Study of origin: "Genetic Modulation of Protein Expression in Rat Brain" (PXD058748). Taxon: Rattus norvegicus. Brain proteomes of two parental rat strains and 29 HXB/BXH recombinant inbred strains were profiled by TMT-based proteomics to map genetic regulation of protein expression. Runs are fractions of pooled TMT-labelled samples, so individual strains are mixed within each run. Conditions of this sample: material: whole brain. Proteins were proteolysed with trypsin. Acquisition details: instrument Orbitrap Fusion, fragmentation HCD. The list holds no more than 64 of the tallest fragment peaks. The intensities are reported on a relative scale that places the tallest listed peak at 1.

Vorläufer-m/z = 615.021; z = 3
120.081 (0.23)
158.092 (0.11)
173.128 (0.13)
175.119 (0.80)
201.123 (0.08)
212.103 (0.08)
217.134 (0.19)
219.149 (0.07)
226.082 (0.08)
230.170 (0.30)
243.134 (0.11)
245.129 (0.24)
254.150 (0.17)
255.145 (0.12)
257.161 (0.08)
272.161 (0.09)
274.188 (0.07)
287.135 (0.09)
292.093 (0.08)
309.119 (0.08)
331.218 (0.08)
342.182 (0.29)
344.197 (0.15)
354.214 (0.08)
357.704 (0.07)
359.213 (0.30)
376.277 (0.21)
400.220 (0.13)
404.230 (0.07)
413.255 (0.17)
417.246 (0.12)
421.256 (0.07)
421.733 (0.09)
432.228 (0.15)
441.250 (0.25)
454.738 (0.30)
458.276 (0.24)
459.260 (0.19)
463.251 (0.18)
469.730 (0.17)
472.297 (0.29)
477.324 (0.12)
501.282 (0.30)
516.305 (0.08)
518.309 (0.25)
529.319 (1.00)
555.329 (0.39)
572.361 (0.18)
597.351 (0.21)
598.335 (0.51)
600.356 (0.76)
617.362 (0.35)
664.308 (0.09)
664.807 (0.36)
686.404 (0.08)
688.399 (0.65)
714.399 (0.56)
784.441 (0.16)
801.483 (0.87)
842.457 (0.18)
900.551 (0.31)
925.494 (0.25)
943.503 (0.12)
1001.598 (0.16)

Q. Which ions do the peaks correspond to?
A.
ion	m/z
y1-17	158.092
int(TV-28)	173.128
y1	175.119
int(TV)	201.123
whole tag	230.170
int(LE)	243.134
int(IAS-18)	254.150
int(IAS)	272.161
y2-17	287.135
a1	331.218
b1	359.213
y3-17	400.220
y3	417.246
b2	472.297
b3	529.319
a4	572.361
b4	600.356
y5	617.362
a5	686.404
y6	688.399
b5	714.399
y7	801.483
b6	842.457
y8	900.551
b7-18	925.494
b7	943.503
y9	1001.598

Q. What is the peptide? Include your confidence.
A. (tmt)-ELGANQTVIASILER (prob. 0.99)